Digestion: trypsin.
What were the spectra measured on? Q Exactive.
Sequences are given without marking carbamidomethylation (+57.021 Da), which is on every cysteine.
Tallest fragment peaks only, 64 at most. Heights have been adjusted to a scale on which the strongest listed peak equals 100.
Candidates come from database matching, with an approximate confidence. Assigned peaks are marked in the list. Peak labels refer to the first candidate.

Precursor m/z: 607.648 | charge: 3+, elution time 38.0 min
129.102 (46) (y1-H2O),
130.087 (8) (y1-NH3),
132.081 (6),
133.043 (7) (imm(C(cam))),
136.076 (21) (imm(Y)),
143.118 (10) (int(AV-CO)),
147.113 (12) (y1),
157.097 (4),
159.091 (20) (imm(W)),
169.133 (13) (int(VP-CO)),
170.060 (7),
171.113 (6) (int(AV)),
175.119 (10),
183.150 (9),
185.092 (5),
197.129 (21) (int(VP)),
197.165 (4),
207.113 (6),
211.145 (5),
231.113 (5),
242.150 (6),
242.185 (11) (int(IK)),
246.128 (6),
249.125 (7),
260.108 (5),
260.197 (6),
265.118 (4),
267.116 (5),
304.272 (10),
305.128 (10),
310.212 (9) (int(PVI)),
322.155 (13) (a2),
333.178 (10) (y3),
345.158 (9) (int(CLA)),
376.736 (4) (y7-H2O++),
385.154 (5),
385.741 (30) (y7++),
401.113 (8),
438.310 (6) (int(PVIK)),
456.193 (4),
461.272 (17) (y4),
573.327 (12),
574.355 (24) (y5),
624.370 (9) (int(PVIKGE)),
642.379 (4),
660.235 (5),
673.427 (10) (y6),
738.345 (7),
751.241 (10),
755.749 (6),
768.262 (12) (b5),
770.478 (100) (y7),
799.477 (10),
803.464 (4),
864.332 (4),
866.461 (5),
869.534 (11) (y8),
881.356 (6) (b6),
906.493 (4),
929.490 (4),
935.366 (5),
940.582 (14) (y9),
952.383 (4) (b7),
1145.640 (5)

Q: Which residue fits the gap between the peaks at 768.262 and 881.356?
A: The gap amounts to 113.094; the matching residue is leucine or isoleucine (L/I) at residue mass 113.084.

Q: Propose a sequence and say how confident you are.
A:
  WYEECLAVPVIKGEK: very strong

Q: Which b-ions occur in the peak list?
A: b5, b6 and b7.

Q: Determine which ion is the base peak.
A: Peak at m/z 770.478, assigned y7: the last 7 residues (PVIKGEK), charge 1+.

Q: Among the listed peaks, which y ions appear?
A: y1, y3, y4, y5, y6, y7, y8 and y9.

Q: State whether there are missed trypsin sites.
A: 1, after K12.